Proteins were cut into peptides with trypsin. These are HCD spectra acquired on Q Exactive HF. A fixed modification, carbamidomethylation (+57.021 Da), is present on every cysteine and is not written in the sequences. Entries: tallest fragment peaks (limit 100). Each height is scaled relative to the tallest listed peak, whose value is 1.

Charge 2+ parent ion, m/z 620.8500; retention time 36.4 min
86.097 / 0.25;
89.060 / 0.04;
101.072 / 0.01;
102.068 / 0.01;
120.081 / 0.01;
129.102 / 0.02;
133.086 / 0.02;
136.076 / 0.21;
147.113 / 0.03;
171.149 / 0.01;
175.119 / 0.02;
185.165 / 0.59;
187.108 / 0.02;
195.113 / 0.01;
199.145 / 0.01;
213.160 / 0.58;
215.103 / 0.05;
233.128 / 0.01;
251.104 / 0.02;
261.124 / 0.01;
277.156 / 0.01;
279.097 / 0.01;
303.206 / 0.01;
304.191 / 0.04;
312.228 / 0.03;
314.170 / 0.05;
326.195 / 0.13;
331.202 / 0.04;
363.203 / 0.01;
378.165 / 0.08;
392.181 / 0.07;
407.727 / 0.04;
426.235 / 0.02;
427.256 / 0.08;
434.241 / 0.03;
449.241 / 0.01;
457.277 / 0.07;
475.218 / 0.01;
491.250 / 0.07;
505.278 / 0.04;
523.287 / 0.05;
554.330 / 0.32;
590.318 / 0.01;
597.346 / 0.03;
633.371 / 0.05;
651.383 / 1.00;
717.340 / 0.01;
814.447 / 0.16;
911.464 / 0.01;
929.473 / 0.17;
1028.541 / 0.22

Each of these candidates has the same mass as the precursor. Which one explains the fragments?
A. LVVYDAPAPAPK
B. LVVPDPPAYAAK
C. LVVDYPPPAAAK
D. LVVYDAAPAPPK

C, sequence LVVDYPPPAAAK.

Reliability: 99%
Marked peaks:
* 651.383 = y7
* 185.165 = a2
* 213.160 = b2
* 554.330 = y6
* 86.097 = L/I immonium
* 1028.541 = y10
* 136.076 = Y immonium
* 929.473 = y9
* 814.447 = y8
* 326.195 = y7(2+)
* 427.256 = b4
* 378.165 = internal VDY
* 457.277 = y5
* 215.103 = internal VD
* 314.170 = internal VVD
* 407.727 = y8(2+)
* 505.278 = internal PPPAAA
* 434.241 = internal PPPAA
* 147.113 = y1
* 312.228 = b3
* 129.102 = y1-H2O
* 187.108 = internal VD-CO
* 251.104 = internal DY-CO
* 363.203 = internal PPPA
* 261.124 = internal YP
* 279.097 = internal DY
* 171.149 = internal VV-CO
* 195.113 = internal PP
* 475.218 = internal VDYP
* 199.145 = internal VV
* 233.128 = internal YP-CO
* 911.464 = y9-H2O
* 590.318 = b5